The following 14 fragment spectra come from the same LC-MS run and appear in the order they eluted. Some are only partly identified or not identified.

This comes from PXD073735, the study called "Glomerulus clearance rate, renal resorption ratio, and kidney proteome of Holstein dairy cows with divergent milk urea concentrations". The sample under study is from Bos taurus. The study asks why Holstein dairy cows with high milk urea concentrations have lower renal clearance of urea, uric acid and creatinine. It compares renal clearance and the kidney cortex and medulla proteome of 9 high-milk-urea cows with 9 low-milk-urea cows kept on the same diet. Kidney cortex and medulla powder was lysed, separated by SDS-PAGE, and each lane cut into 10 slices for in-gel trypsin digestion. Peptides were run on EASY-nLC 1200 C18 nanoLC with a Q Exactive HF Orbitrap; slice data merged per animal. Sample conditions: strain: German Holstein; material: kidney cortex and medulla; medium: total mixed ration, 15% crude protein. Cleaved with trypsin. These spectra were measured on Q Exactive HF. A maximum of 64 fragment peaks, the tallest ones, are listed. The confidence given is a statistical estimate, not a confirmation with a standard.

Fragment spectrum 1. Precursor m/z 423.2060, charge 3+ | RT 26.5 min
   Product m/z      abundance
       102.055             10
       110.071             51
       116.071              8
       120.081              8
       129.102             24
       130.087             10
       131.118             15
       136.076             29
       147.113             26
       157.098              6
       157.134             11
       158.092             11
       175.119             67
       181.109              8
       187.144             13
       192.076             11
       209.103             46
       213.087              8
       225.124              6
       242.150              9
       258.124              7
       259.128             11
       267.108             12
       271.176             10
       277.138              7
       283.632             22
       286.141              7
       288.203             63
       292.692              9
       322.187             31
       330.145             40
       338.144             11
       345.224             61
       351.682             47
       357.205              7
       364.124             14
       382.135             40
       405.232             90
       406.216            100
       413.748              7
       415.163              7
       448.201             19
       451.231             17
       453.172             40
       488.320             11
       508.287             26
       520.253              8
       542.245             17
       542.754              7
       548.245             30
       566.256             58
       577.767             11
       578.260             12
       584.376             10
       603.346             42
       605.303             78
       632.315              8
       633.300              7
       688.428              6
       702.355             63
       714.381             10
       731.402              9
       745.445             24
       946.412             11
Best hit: LAHEDPD[Dehydrated]YGLR (90%)
Calculated mass: 1266.5993 Da
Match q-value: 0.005
Ions assigned:
* 605.303 = y5
* 175.119 = y1
* 288.203 = y2
* 702.355 = y6
* 345.224 = y3
* 566.256 = b5
* 110.071 = immonium H
* 351.682 = y6++
* 209.103 = internal AH
* 453.172 = internal AHED
* 382.135 = internal HED
* 322.187 = b3
* 548.245 = b5-H2O
* 136.076 = immonium Y
* 508.287 = y4
* 283.632 = b5++
* 542.245 = y9++
* 451.231 = b4
* 364.124 = internal HED-H2O
* 267.108 = internal HE
* 577.767 = y10++
* 158.092 = y1-NH3
* 338.144 = internal AHE
* 157.134 = a2
* 271.176 = y2-NH3
* 102.055 = immonium E
* 181.109 = internal AH-CO
* 213.087 = internal DP
* 415.163 = internal PD[Dehydrated]YG

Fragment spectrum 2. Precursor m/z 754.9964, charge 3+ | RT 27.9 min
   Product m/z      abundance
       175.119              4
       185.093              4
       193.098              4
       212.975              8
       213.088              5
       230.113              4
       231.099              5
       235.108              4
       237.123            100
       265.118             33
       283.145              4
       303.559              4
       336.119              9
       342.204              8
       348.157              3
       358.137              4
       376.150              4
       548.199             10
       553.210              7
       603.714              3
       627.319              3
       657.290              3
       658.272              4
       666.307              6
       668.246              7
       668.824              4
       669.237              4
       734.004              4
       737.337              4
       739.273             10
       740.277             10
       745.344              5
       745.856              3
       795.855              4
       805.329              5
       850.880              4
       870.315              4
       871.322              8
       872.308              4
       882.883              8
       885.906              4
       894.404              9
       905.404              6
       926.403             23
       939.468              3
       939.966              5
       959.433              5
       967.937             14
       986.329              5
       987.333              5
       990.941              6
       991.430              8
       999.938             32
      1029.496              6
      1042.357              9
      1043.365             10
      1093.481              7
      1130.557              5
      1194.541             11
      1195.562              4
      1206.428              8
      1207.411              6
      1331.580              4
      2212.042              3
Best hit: TYFSC[Propionamide]TSAHTSTGD[Dehydrated]GTAM[Oxidation]VTR (40%); alternatively TYFSC[Propionamide]TSAHTSTGDGT[Dehydrated]AM[Oxidation]VTR (20%); alternatively TYFSC[Propionamide]TSAHTSTGDGTAM[Oxidation]VT[Dehydrated]R (20%)
Positional isomers that this scan does not fully resolve.
Ions assigned, taking the likeliest candidate:
* 237.123 = a2
* 265.118 = b2
* 999.938 = y19++
* 926.403 = y18++
* 967.937 = y19-CH4SO++
* 1194.541 = y12
* 894.404 = y18-CH4SO++
* 991.430 = y19-NH3++
* 882.883 = y17++
* 1093.481 = y11
* 990.941 = y19-H2O++
* 666.307 = y13++
* 1029.496 = y11-CH4SO
* 905.404 = y9
* 745.344 = y15++
* 795.855 = y16++
* 230.113 = internal GTA
* 235.108 = internal FS
* 175.119 = y1
* 850.880 = y17-CH4SO++
* 1331.580 = y13
* 348.157 = internal M[Oxidation]VT
* 657.290 = y13-H2O++

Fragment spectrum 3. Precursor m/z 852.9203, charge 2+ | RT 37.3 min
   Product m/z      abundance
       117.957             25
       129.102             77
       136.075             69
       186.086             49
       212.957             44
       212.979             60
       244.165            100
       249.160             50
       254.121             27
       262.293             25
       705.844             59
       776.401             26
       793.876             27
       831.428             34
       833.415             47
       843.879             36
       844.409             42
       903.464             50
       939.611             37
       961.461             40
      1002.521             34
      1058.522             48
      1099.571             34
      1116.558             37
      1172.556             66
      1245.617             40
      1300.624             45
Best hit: LYQGAGGPGAGGFGAQ[Deamidated]APK (80%)
Ions assigned:
* 244.165 = y2
* 129.102 = y1-H2O
* 136.075 = immonium Y
* 1172.556 = y14
* 249.160 = a2
* 186.086 = internal QG
* 1058.522 = y12
* 833.415 = y9
* 1300.624 = y16
* 844.409 = parent-NH3++
* 961.461 = y11
* 776.401 = y8

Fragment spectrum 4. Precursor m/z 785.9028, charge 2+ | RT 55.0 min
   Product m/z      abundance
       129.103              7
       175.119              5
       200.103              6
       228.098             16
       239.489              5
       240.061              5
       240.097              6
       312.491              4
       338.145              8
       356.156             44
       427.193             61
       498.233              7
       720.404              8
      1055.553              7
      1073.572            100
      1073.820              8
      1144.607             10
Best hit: [Formyl]-AQQAAPGGAAPTIFSR (40%)
Ions assigned:
* 1073.572 = y11
* 427.193 = b4
* 356.156 = b3
* 228.098 = b2
* 1144.607 = y12
* 338.145 = b3-H2O
* 720.404 = y6
* 1055.553 = y11-H2O
* 498.233 = b5
* 200.103 = a2
* 175.119 = y1

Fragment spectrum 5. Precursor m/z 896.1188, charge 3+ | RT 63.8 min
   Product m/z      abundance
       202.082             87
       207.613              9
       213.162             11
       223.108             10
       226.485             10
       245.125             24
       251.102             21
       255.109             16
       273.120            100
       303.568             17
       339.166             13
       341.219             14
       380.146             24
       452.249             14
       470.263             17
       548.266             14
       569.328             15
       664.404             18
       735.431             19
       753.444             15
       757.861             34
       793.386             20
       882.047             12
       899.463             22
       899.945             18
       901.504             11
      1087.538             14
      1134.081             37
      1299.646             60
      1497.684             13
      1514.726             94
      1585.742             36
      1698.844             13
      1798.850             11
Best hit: NSAFPTGTIVLAPSGWTTHSISNGE[Methyl]K (35%)
Ions assigned:
* 273.120 = b3
* 1514.726 = y14
* 202.082 = b2
* 1134.081 = y22++
* 1585.742 = y15
* 757.861 = y14++
* 245.125 = a3
* 899.463 = y17++
* 793.386 = y15++
* 470.263 = internal PTGTI
* 255.109 = b3-H2O
* 569.328 = internal PTGTIV
* 1087.538 = y10
* 548.266 = y5
* 1698.844 = y16
* 1497.684 = y14-NH3

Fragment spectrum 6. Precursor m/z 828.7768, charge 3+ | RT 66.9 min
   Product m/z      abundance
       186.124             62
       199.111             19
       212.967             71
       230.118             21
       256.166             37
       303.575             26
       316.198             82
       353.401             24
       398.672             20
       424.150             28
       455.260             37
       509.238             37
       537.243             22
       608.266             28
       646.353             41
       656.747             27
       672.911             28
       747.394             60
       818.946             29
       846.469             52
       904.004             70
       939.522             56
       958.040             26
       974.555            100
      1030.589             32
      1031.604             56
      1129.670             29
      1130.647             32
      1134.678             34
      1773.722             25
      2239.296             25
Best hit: GKSC[Trioxidation]LAAGLLQHQVAIVTGGGTGIGK (35%)
Ions assigned:
* 974.555 = y21++
* 186.124 = b2
* 747.394 = y9
* 846.469 = y10
* 646.353 = y8
* 256.166 = internal LAA
* 1030.589 = y12
* 1129.670 = y13
* 608.266 = b6
* 424.150 = b4

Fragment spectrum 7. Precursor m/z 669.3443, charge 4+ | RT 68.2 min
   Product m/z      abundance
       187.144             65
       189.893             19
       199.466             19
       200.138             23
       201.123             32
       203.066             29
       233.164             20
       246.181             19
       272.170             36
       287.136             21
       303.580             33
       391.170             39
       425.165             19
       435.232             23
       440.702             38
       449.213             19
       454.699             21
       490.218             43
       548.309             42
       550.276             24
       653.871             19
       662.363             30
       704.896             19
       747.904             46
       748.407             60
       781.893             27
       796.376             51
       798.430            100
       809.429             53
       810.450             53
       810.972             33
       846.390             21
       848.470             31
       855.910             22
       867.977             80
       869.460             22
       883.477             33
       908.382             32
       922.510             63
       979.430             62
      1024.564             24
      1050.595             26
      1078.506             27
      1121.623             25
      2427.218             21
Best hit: M[Oxidation]DENRFVAVTSTNAAKIFNLYPR selected as M+1 (99%)
Calculated mass: 2672.3381 Da
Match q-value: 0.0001
Ions assigned:
* 798.430 = y14++
* 922.510 = y7
* 979.430 = b8
* 748.407 = y13++ isotope
* 809.429 = y6
* 747.904 = y13++
* 490.218 = b8++
* 548.309 = y4
* 272.170 = y2
* 883.477 = y16++
* 908.382 = b7
* 201.123 = internal VT
* 662.363 = y5
* 1078.506 = b9
* 1050.595 = y8
* 435.232 = y3
* 200.138 = internal AK
* 454.699 = b7++
* 287.136 = internal TNA
* 653.871 = y11++

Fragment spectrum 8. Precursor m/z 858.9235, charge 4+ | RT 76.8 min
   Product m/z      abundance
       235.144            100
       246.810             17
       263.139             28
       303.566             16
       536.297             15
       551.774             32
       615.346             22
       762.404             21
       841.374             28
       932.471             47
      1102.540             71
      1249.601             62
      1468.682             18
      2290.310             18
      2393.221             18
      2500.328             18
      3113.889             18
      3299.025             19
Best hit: YVGGSNDKGLGMGMTVPISFAVFPSDDGDLQKK selected as M+2 (60%)
Ions assigned:
* 235.144 = a2
* 1102.540 = y10
* 1249.601 = y11
* 932.471 = y17++
* 551.774 = y10++
* 263.139 = b2
* 1468.682 = b15

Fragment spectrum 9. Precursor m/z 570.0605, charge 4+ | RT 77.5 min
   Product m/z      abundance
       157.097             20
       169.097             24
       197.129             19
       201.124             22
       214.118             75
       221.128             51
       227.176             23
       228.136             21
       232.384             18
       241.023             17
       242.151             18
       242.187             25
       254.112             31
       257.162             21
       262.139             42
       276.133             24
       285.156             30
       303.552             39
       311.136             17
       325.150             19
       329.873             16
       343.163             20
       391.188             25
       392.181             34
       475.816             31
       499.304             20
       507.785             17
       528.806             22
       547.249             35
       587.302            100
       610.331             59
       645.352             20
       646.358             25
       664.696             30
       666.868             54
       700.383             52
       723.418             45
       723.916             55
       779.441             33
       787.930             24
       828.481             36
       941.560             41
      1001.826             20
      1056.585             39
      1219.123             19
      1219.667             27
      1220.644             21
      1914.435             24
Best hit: AAAAPSSFQLLYDLKLPVEDK selected as M+1 (98%)
Calculated mass: 2275.2100 Da
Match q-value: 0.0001
Ions assigned:
* 587.302 = y5
* 214.118 = b3
* 610.331 = y10++
* 723.916 = y12++ isotope
* 666.868 = y11++
* 700.383 = y6
* 723.418 = y12++
* 262.139 = y2
* 941.560 = y8
* 1056.585 = y9
* 828.481 = y7
* 547.249 = internal PSSFQ
* 392.181 = internal LYD
* 664.696 = y17+++
* 285.156 = b4
* 1219.667 = y10
* 242.187 = internal LK
* 391.188 = y3
* 169.097 = internal AP
* 276.133 = internal FQ
* 227.176 = internal LL
* 528.806 = y9++
* 1220.644 = b12
* 257.162 = a4
* 343.163 = internal APSS
* 197.129 = internal PV
* 242.151 = internal QL

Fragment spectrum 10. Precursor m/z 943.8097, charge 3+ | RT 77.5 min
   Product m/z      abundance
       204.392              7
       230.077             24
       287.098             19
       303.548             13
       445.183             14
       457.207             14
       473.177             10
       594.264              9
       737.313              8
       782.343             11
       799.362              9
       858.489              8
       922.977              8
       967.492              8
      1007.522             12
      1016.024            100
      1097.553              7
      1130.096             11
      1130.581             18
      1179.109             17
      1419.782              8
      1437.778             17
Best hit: NDGWVNLPPFDHPLIW[Dioxidation]EGHVSLVR (30%)
Ions assigned:
* 1016.024 = y17++
* 230.077 = b2
* 287.098 = b3
* 1179.109 = y20++
* 1437.778 = y12
* 457.207 = internal PPFD
* 445.183 = a4
* 1007.522 = y17-NH3++
* 782.343 = b7-NH3
* 473.177 = b4
* 594.264 = internal PPFDH
* 799.362 = b7
* 1419.782 = y12-H2O
* 967.492 = y16++

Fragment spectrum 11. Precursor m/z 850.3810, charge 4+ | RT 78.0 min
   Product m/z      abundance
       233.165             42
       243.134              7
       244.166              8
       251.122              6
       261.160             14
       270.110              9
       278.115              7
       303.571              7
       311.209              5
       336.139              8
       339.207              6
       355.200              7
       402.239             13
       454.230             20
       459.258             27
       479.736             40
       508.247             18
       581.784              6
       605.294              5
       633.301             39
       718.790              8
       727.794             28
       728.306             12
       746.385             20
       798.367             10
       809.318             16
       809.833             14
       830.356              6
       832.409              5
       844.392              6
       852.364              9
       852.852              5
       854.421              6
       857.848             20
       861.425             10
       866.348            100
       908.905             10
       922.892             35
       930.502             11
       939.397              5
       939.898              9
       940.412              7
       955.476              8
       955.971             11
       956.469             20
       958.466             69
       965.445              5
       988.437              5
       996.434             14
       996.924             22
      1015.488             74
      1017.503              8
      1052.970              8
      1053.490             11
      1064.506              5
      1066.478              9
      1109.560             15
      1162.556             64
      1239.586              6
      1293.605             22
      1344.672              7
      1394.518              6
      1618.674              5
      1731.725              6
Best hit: LFPAGLDQTDMHGDSEYNIMFGPDIC[Propionamide]GPGTK selected as M+1 (40%); alternatively LFPAGLDQTDMHGDSEYN[Deamidated]IMFGPDIC[Propionamide]GPGTK (25%); alternatively LFPAGLDQ[Deamidated]TDMHGDSEYNIMFGPDIC[Propionamide]GPGTK (20%)
The 1 Da shift has two readings: isotope or deamidation.
Ions assigned, taking the likeliest candidate:
* 1015.488 = y10
* 958.466 = y9
* 1162.556 = y11
* 233.165 = a2
* 479.736 = y9++
* 633.301 = y6
* 459.258 = y5
* 1293.605 = y12
* 454.230 = internal PAGLD
* 746.385 = y7
* 508.247 = y10++
* 261.160 = b2
* 996.434 = b18++
* 402.239 = y4
* 861.425 = y8
* 270.110 = internal GPD
* 939.898 = b17++ isotope
* 1052.970 = b19++
* 336.139 = internal MFG
* 278.115 = internal YN
* 581.784 = y11++
* 844.392 = y8-NH3
* 939.397 = b17++

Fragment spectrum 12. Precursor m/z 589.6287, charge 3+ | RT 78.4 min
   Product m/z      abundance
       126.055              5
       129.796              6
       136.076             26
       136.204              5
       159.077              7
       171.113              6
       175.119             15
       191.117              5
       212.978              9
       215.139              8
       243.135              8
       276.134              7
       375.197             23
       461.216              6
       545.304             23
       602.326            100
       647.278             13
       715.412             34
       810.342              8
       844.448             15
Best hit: DAFQNAYLELGGLGE[Methyl]R (85%)
Calculated mass: 1765.8635 Da
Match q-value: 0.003
Ions assigned:
* 602.326 = y6
* 715.412 = y7
* 136.076 = immonium Y
* 545.304 = y5
* 375.197 = y3
* 844.448 = y8
* 175.119 = y1
* 647.278 = b6
* 215.139 = internal LE-CO
* 810.342 = b7
* 243.135 = internal LE
* 276.134 = internal FQ
* 159.077 = a2
* 461.216 = internal AFQN
* 171.113 = internal LG

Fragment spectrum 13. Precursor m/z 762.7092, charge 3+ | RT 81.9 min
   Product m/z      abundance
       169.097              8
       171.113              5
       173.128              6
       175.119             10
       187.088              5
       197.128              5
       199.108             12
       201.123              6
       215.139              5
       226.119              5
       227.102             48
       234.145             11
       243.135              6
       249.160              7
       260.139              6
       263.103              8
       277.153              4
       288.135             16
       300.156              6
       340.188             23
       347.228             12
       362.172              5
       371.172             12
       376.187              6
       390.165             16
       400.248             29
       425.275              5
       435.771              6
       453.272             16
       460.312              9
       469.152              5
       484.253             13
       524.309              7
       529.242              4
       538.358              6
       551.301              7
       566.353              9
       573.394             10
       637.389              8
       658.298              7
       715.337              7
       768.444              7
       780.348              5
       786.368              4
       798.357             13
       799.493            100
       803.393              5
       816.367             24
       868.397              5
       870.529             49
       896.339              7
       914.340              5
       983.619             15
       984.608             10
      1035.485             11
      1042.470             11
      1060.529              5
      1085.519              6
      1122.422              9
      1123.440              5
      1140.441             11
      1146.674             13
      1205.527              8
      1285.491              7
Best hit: TWT[Phospho]LC[Propionamide]GTPEYLAPEIILSK (85%); alternatively TWTLC[Propionamide]GT[Phospho]PEYLAPEIILSK (10%)
Positional isomers that this scan does not fully resolve.
Calculated mass: 2285.1055 Da
Ions assigned, taking the likeliest candidate:
* 799.493 = y7
* 870.529 = y8
* 227.102 = internal PE
* 400.248 = y7++
* 816.367 = b7-H3PO4
* 340.188 = internal PEI
* 390.165 = internal PEY
* 453.272 = internal PEII
* 288.135 = b2
* 983.619 = y9
* 1146.674 = y10
* 484.253 = b4-H3PO4
* 199.108 = internal TP
* 347.228 = y3
* 371.172 = b3-H3PO4
* 1042.470 = b9-H3PO4
* 234.145 = y2
* 1140.441 = b9
* 573.394 = y5
* 566.353 = internal PEIIL
* 460.312 = y4
* 1122.422 = b9-H2O
* 169.097 = internal AP
* 1205.527 = b10-H3PO4
* 249.160 = internal YL-CO
* 896.339 = b7-H2O
* 658.298 = b5-H3PO4
* 715.337 = b6-H3PO4
* 1285.491 = b10-H2O
* 260.139 = a2
* 243.135 = internal EI
* 201.123 = internal LS
* 173.128 = internal LS-CO
* 435.771 = y8++
* 914.340 = b7
* 215.139 = internal EI-CO
* 469.152 = b3
* 171.113 = internal TP-CO
* 277.153 = internal YL

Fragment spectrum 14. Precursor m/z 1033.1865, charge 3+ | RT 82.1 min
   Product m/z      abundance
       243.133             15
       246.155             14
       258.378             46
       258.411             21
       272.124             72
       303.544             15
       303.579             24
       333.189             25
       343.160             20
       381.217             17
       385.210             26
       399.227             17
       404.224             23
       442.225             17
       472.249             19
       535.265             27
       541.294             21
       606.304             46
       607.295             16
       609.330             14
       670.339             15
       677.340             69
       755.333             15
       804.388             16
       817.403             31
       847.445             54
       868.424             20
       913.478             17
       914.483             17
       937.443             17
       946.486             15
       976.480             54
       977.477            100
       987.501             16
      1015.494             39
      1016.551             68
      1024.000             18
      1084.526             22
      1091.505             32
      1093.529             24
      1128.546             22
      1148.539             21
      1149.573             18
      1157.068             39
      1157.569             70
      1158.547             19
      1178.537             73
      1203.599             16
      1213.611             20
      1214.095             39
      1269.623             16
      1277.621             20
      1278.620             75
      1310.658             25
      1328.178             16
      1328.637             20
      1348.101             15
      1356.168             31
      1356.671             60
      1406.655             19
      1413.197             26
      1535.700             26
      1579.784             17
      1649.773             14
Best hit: AAELGVELGAQAISHLEEVSDEGIAAMASAR selected as M+2 (90%); alternatively AAELGVELGAQ[Deamidated]AISHLEEVSDEGIAAMASAR selected as M+1 (10%)
The 1 Da shift has two readings: isotope or deamidation.
Calculated mass: 3094.5241 Da
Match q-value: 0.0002
Ions assigned, taking the likeliest candidate:
* 977.477 = y10 isotope
* 1278.620 = y13 isotope
* 1178.537 = y12
* 272.124 = b3
* 1157.569 = y23++ isotope
* 677.340 = y7
* 1356.671 = y27++ isotope
* 976.480 = y10
* 847.445 = y9
* 606.304 = y6
* 1157.068 = y23++
* 1091.505 = y11
* 1356.168 = y27++
* 535.265 = y5
* 385.210 = b4
* 1535.700 = y15
* 333.189 = y3
* 404.224 = y4
* 1084.526 = y21-NH3++
* 1128.546 = y22++
* 1148.539 = y23-NH3++
* 541.294 = b6
* 1277.621 = y13
* 1213.611 = y24++
* 1406.655 = y14
* 442.225 = b5
* 1269.623 = y25-NH3++
* 670.339 = b7
* 243.133 = internal EL
* 246.155 = y2